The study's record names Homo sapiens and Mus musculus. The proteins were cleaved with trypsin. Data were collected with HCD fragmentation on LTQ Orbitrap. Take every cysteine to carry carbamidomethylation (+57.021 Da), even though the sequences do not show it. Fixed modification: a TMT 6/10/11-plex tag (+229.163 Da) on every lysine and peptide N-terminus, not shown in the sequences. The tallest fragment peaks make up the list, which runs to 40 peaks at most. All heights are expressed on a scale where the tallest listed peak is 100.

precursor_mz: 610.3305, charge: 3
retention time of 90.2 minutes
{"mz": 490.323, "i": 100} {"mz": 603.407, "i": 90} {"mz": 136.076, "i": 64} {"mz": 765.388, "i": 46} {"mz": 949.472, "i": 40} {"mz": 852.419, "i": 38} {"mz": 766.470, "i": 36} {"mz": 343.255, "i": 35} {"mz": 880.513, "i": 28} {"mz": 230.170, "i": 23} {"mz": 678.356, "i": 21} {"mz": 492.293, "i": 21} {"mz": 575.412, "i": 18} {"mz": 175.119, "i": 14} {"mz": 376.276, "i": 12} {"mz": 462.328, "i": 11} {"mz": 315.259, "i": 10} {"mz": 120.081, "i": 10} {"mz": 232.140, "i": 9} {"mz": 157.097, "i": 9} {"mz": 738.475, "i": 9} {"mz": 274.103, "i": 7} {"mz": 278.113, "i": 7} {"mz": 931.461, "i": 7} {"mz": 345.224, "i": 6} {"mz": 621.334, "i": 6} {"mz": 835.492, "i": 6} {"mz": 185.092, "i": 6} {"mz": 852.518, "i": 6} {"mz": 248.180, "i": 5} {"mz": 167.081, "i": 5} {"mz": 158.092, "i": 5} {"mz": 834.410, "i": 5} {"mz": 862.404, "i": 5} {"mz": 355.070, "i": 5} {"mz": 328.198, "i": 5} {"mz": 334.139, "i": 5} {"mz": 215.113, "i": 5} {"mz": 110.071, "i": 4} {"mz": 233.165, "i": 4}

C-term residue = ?
Arginine (R)

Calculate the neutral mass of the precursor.
Evaluating 3 × (m/z − 1.00728) gives 1827.970 Da.

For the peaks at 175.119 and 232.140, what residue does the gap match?
It works out to 57.021, which fits glycine (G) (residue mass 57.021).

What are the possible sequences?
{"LFIYNPSSGEFLGR": 0.99}

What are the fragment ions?
y1 +R at 175.119, y2 +G at 232.140, y3 +L at 345.224, y4 +F at 492.293, y5 +E at 621.334, y6 +G at 678.356, y7 +S at 765.388, y8 +S at 852.419, y9 +P at 949.472, b1 +L at 343.255, b2 +F at 490.323, b3 +I at 603.407, b4 +Y at 766.470, b5 +N at 880.513, y1-NH3 at 158.092, y2-NH3 at 215.113, y3-NH3 at 328.198, y8-H2O at 834.410, y9-H2O at 931.461, a1 at 315.259, a2 at 462.328, a3 at 575.412, a4 at 738.475, a5 at 852.518, int(PS-CO) at 157.097, int(PS-H2O) at 167.081, int(PS) at 185.092, int(SGE) at 274.103, int(YN) at 278.113, int(GEF) at 334.139, Imm-F at 120.081, Imm-Y at 136.076, cleaved tag at 230.170

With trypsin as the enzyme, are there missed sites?
Zero missed sites.